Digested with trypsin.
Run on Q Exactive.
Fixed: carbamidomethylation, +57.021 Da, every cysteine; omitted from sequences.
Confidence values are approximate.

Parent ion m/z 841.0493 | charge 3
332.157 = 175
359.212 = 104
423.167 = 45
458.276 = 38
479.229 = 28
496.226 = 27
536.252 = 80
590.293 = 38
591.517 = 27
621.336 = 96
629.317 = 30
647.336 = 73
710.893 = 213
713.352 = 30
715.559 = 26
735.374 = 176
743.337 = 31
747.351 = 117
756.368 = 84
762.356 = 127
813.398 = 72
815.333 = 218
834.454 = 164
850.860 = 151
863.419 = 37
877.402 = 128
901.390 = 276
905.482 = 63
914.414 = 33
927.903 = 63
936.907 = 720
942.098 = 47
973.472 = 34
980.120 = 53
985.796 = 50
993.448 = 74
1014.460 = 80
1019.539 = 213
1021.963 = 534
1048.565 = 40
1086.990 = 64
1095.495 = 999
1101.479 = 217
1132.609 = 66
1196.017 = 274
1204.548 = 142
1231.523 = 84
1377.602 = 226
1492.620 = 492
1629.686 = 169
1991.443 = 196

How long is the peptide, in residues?
Its length is 21 residues.

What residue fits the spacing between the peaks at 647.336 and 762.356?
A residue mass of 115.027, that of aspartate (D), matches the observed gap of 115.020.

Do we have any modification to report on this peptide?
Yes, it has dioxidation on W2.

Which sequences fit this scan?
IW[Dioxidation]FGIATAHDFESHDDITEER (confidence 90%)

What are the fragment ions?
1095.495 (y19²⁺), 936.907 (y16²⁺), 1021.963 (y18²⁺), 1492.620 (y12), 901.390 (y15²⁺), 1196.017 (y20-NH3²⁺), 1377.602 (y11), 815.333 (y13²⁺), 1101.479 (y9), 332.157 (b2), 1629.686 (y13), 850.860 (y14²⁺), 1204.548 (y20²⁺), 877.402 (y7), 762.356 (y6), 536.252 (b4), 1014.460 (y8), 993.448 (y17²⁺), 647.336 (y5), 1086.990 (y19-NH3²⁺), 927.903 (y16-H2O²⁺), 423.167 (int(W[Dioxidation]FG)), 629.317 (y5-H2O), 479.229 (b3)